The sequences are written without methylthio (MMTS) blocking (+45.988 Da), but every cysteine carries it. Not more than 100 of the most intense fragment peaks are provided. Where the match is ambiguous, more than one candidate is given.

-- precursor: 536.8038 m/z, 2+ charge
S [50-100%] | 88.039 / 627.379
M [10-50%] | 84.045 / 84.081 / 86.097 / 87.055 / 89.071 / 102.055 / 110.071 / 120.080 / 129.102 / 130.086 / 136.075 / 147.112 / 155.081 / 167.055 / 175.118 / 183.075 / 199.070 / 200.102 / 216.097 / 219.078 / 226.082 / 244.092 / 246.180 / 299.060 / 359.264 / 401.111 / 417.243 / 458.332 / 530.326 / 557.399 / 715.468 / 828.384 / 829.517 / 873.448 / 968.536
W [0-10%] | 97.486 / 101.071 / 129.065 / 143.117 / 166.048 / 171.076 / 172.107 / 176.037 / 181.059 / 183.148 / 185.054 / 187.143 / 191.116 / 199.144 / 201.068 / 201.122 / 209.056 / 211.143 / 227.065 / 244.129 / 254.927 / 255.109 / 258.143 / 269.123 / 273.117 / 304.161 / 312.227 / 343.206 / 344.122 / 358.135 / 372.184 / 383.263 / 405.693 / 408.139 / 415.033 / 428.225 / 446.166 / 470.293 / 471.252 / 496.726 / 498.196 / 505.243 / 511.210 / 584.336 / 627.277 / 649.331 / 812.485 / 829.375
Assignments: {"84.045": "imm. E-H2O", "84.081": "imm. K-NH3", "86.097": "imm. L/I", "87.055": "a1", "102.055": "imm. E", "129.102": "y1-H2O", "130.086": "y1-NH3", "147.112": "y1", "216.097": "a2", "226.082": "b2-H2O", "227.065": "b2-NH3", "244.092": "b2", "246.180": "y2", "255.109": "internal NSA-H2O", "258.143": "internal SAV", "273.117": "internal NSA", "312.227": "internal VVL", "358.135": "b3", "359.264": "y3", "372.184": "internal NSAV", "383.263": "internal AVVL", "458.332": "y4", "498.196": "b5-H2O", "557.399": "y5", "715.468": "y7", "812.485": "y8-NH3", "829.517": "y8"}
ID: NENSAVVLVK
Estimated confidence: 0.99
Intensity explained: 42%
Bond coverage: 7 of 9

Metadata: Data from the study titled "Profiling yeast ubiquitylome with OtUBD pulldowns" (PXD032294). Sample organism: Saccharomyces cerevisiae. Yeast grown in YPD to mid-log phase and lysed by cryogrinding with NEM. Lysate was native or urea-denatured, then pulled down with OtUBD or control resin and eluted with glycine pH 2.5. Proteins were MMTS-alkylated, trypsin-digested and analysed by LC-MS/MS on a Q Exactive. The sample: material: whole cell lysate, affinity pulldown eluate; medium: YPD; time: mid-exponential phase. Digestion enzyme: trypsin. MS used: Q Exactive.